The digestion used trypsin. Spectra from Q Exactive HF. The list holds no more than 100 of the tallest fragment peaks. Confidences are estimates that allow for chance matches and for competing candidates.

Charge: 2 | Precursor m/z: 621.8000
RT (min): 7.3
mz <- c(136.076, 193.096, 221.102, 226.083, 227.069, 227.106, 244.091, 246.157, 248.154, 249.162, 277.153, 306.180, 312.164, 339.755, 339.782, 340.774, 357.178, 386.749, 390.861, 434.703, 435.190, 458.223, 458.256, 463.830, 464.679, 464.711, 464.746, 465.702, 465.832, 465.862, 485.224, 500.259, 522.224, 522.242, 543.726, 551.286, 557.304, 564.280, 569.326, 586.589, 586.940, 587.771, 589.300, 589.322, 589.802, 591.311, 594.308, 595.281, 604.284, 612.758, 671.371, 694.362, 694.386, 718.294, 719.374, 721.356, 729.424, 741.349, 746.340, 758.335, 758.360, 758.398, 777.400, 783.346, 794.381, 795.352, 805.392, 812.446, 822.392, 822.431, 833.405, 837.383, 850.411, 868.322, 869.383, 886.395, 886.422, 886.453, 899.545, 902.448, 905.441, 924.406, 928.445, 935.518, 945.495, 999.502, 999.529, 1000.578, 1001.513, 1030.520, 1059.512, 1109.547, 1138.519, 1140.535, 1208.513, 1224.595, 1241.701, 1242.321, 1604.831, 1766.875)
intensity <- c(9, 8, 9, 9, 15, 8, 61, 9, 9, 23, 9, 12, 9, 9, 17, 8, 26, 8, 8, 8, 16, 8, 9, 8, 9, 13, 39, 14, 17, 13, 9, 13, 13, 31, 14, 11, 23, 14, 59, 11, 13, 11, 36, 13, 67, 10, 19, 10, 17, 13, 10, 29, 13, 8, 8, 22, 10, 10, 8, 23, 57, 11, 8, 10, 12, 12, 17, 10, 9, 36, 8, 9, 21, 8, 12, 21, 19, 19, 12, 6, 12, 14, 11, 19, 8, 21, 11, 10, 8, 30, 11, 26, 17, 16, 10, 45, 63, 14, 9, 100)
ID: DQIQHVEM[Oxidation]AR (near certain)
Modifications: oxidation on M8 | Calculated monoisotopic mass: 1241.5823 Da | Error: +2.6 ppm | Share of listed intensity explained: 29% | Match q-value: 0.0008 | Precursor neutral mass: 1241.585 Da
Matched peaks: p-CH4SO++ (589.80), b_2+ (244.09), y_6+ (758.36), y_4+ (522.24), y_6-CH4SO+ (694.36), b_3+ (357.18), y_9-H2O+ (1109.55), y_5-CH4SO+ (557.30), b_6+ (721.36), b_7+ (850.41), y_8+ (999.50), y_7+ (886.42), b_5-H2O+ (604.28), b_2-NH3+ (227.07), y_9++ (564.28), y_8++ (500.26), y_7-NH3+ (869.38), y_6-NH3+ (741.35), b_2-H2O+ (226.08), y_2+ (246.16), y_7-H2O++ (434.70)